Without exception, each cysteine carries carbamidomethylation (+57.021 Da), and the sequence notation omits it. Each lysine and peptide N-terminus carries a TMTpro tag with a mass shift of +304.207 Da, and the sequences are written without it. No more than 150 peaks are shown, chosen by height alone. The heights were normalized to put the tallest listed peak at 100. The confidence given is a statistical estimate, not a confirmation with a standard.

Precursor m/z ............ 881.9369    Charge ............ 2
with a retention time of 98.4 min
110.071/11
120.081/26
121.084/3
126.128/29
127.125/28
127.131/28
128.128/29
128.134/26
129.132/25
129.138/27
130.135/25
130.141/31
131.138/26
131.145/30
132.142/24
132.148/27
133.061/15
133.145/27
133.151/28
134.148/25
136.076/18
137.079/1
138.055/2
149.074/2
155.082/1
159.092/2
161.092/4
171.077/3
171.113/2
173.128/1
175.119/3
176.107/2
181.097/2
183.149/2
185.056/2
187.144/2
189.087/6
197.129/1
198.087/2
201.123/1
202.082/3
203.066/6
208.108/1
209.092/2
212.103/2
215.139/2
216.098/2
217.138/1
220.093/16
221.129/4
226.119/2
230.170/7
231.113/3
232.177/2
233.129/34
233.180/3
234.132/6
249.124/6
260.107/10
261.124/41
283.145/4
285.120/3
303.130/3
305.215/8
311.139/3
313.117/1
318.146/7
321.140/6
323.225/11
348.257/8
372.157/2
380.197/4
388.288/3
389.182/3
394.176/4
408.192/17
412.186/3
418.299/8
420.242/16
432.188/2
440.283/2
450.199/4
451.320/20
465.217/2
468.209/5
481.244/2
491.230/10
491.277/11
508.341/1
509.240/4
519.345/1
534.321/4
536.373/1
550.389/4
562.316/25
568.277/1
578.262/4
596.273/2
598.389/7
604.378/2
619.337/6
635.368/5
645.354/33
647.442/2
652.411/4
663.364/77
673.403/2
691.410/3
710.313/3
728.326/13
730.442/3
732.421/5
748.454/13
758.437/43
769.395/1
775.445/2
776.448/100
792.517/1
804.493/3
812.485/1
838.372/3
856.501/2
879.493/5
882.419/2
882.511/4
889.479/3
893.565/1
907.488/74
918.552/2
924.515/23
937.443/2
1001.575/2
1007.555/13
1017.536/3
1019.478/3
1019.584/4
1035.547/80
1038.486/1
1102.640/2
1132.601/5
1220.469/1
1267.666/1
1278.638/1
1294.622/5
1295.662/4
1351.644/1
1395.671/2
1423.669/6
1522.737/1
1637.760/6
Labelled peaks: 776.45: b5, 1035.55: b7, 663.36: b4, 907.49: b6, 758.44: b5-H2O, 261.12: internal PY, 233.13: internal PY-CO, 645.35: b4-H2O, 130.14: reporter ion, 131.15: reporter ion, 128.13: reporter ion, 126.13: reporter ion, 127.13: reporter ion, 127.13: reporter ion, 133.15: reporter ion, 133.15: reporter ion, 132.15: reporter ion, 129.14: reporter ion, 120.08: Imm-F, 128.13: reporter ion, 131.14: reporter ion, 134.15: reporter ion, 129.13: reporter ion, 562.32: b3, 130.14: reporter ion, 132.14: reporter ion, 136.08: Imm-Y, 408.19: internal PYF, 220.09: y2, 420.24: b1, 748.45: a5, 728.33: y6, 1007.56: a7, 491.28: b2, 260.11: internal MQ, 305.22: tag ion, 203.07: y2-NH3, 249.12: internal FT, 189.09: internal TS, 234.13: internal PY-CO M+1, 321.14: y3, 879.49: a6, 1132.60: b8, 468.21: y4, 635.37: a4, 283.15: internal YF-CO, 221.13: internal FT-CO, 1295.66: b9, 509.24: internal PYFT, 450.20: y4-H2O, 161.09: internal TS-CO, 534.32: a3, 394.18: internal YFT-H2O, 1017.54: b7-H2O, 710.31: y6-H2O, 889.48: b6-H2O, 171.08: internal TS-H2O, 202.08: y2-H2O, 231.11: internal FT-H2O, 838.37: y7-H2O, 303.13: y3-H2O, 389.18: internal QPY, 311.14: internal YF, 121.08: Imm-F M+1, 412.19: internal YFT, 226.12: internal QP, 187.14: internal TI-CO, 596.27: internal PYFTS, 215.14: internal TI, 197.13: internal TI-H2O, 1267.67: a9, 137.08: Imm-Y M+1, 1278.64: b9-NH3
First choice: DAATIMQPYFTSN, almost certain
Mods: only the fixed ones
Chemical formula: C72[13C]7H120N16[15N]2O25S
Theoretical neutral mass: 1761.8568 Da
Error: +1.4 ppm
Bond coverage: 11 of 12
Precursor neutral mass: 1761.859 Da
Specificity: one end was not made by the enzyme
Residues the ladder does not order: S12-N13

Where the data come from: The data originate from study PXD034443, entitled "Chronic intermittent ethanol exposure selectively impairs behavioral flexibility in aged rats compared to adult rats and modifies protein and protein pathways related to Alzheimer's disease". Sample from Rattus norvegicus. Conditions of this sample: material: hippocampus; time: young adult (8 weeks old at start); tmt mix: ethanol gavage and water gavage rats; fraction: 3. The proteins underwent trypsin digestion. What were the spectra measured on? Q Exactive HF.